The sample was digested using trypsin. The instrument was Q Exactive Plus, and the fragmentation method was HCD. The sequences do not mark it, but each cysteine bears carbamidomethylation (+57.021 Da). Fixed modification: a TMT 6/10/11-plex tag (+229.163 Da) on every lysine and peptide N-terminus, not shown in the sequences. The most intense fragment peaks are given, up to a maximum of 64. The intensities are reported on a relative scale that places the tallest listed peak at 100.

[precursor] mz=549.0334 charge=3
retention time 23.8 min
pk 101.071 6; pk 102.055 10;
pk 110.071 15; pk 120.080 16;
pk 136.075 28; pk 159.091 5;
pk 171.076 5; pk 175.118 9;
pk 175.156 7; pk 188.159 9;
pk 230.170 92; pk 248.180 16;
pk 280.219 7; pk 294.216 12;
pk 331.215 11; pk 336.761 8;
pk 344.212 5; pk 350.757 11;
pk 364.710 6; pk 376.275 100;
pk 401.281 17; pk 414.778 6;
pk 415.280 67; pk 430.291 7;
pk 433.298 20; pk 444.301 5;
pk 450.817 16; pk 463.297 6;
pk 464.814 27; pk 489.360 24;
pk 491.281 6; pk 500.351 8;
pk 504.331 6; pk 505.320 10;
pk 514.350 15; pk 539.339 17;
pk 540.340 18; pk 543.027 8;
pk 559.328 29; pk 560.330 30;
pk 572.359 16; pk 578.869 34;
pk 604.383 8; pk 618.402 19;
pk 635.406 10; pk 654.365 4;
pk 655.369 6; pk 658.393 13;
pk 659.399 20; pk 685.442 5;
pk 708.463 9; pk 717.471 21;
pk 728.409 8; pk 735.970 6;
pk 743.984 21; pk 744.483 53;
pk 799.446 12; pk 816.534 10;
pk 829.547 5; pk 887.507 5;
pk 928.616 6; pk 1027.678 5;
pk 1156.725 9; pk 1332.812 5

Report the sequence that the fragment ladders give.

Precursor at m/z 549.0334 and 3+, hence neutral mass 1644.078 Da.

Stepping through the y ions from the C-terminus, beginning from water plus a proton (19.018):
y1 376.275: +357.257 = K(+229.16)
y2 489.360: +113.085 = L/I
y3 618.402: +129.042 = E
y4 717.471: +99.069 = V
y5 816.534: +99.063 = V
How far from the last y ion to MH+? 828.55 = an unresolved gap

Series: b; read from: N-terminus; start: a proton (1.007):
b? 829.547: +828.540 = an unresolved gap
b? 928.616: +99.069 = V
b? 1027.678: +99.062 = V
b? 1156.725: +129.047 = E
Remainder from the last b ion to MH+ minus water: 470.35 = a gap that fits K(+229.16) + L/I (order open)

Result: [gap 828.540]VVELK, incomplete where a mass is shown. Leu and Ile weigh the same, so both are written L.

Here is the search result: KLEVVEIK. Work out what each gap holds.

[TMT6plex]-K[TMT6plex]LE weighs 828.547, for the gap of 828.540.
Calculated mass 1644.079 Da; observed 1644.078 Da.

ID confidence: 99%
Fragment ions: imm(E) 102.055, tag ion 230.170, b1^2+ 294.216, b2^2+ 350.757, y1 376.275, b3^2+ 415.280, b4^2+ 464.814, y2 489.360, b5^2+ 514.350, precursor-H2O^3+ 543.027, b6^2+ 578.869, y3 618.402, b7^2+ 635.406, y4 717.471, y5 816.534, b3 829.547, b4 928.616, b5 1027.678, b6 1156.725